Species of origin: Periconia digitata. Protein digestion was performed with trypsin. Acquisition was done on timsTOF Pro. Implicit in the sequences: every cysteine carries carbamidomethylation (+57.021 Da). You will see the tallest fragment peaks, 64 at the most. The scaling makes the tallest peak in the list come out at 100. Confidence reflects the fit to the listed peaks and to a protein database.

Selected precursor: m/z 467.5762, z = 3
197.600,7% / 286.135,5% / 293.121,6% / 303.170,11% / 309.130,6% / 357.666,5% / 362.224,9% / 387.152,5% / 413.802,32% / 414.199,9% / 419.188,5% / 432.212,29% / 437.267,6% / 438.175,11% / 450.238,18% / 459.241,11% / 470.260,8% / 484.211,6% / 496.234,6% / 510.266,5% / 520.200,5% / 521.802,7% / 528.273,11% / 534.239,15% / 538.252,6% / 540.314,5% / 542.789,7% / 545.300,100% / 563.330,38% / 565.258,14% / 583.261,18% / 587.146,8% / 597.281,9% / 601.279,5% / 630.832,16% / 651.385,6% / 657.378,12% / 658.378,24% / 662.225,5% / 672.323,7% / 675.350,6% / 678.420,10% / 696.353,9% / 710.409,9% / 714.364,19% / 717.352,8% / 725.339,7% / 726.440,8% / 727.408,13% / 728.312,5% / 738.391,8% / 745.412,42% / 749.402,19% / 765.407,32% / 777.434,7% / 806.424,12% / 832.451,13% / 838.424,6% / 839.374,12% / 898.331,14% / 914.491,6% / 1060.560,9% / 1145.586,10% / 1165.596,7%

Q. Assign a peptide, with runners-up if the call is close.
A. AAPTEVSSILEQR - very strong

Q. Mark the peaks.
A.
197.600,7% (?) / 286.135,5% (?) / 293.121,6% (?) / 303.170,11% (y2) / 309.130,6% (?) / 357.666,5% (?) / 362.224,9% (?) / 387.152,5% (?) / 413.802,32% (?) / 414.199,9% (y3-H2O) / 419.188,5% (?) / 432.212,29% (y3) / 437.267,6% (?) / 438.175,11% (?) / 450.238,18% (?) / 459.241,11% (?) / 470.260,8% (?) / 484.211,6% (?) / 496.234,6% (?) / 510.266,5% (?) / 520.200,5% (?) / 521.802,7% (?) / 528.273,11% (y4-NH3) / 534.239,15% (?) / 538.252,6% (?) / 540.314,5% (?) / 542.789,7% (?) / 545.300,100% (y4) / 563.330,38% (?) / 565.258,14% (?) / 583.261,18% (?) / 587.146,8% (?) / 597.281,9% (?) / 601.279,5% (internal PTEVSS) / 630.832,16% (?) / 651.385,6% (?) / 657.378,12% (?) / 658.378,24% (y5) / 662.225,5% (?) / 672.323,7% (?) / 675.350,6% (?) / 678.420,10% (?) / 696.353,9% (?) / 710.409,9% (?) / 714.364,19% (?) / 717.352,8% (?) / 725.339,7% (b8-H2O) / 726.440,8% (?) / 727.408,13% (y6-H2O) / 728.312,5% (?) / 738.391,8% (?) / 745.412,42% (y6) / 749.402,19% (?) / 765.407,32% (?) / 777.434,7% (?) / 806.424,12% (?) / 832.451,13% (y7) / 838.424,6% (b9-H2O) / 839.374,12% (?) / 898.331,14% (?) / 914.491,6% (y8-NH3) / 1060.560,9% (y9) / 1145.586,10% (?) / 1165.596,7% (?)